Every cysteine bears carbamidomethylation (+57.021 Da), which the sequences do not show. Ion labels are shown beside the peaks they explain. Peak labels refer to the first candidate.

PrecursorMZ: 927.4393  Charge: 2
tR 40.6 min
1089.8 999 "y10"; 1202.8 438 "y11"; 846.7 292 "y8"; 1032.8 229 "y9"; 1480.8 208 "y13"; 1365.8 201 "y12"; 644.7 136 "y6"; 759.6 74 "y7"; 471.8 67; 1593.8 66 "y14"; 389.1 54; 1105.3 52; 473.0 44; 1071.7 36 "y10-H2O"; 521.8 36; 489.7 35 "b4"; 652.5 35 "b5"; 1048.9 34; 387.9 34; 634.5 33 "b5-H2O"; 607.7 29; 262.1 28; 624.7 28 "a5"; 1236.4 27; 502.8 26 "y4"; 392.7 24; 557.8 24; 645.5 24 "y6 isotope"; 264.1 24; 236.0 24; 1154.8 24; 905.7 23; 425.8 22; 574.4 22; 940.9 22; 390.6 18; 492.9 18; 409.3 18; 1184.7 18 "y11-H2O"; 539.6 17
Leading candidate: EMLDYLGWSDAADLVR
Posterior probability: 99%
Mods: none
Elemental formula: C82H124N20O27S
Theoretical neutral mass: 1852.8665 Da
Observed mass: 1852.864 Da

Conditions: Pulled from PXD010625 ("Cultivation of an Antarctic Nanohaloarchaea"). Experimental condition: run type: fraction series; organism: Candidatus Nanohaloarchaeum antarcticus with Halorubrum lacusprofundi (enrichment co-culture); material: cells (whole cell protein extract); extract: SDS-PAGE gel slice, in-gel trypsin digest; fraction: gel slice 52-95 kDa. The sample was digested using trypsin. Instrument used: Orbitrap Fusion Lumos. MS2 resolution: low (0.5 m/z tolerance).